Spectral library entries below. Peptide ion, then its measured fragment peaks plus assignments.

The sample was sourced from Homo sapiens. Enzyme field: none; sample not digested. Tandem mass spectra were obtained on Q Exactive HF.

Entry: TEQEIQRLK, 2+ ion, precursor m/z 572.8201
83.701|24.5
84.045|23.9 <imm(E-18)>
84.081|73.9 <imm(K-17)>
86.097|52.2 <imm(L/I)>
102.056|42.7 <imm(E)>
110.072|11.3
120.081|8.0
129.103|100.0 <y1-18>
130.087|16.3 <y1-17>
130.772|8.9
130.786|23.2
130.798|12.0
140.071|15.0
147.113|19.1 <y1>
173.081|9.1
185.093|24.0
195.077|14.8
203.103|28.6 <a2>
213.088|31.6 <b2-18>
231.098|22.8 <b2>
241.082|10.8
259.093|18.7
324.119|11.0
342.130|15.6 <b3-17>
360.141|10.2
416.298|17.6 <y3>
471.173|18.8 <b4-17>
544.358|47.4 <y4>
545.304|13.9
563.816|9.2 <p-18^2>
564.308|29.1 <p-17^2>
657.441|47.4 <y5>
673.364|35.8
786.485|45.0 <y6>
801.461|10.8
868.415|13.2 <b7-17>
886.425|14.7
897.515|8.6 <y7-17>
914.539|7.9 <y7>
915.525|45.9
How sure: 0.99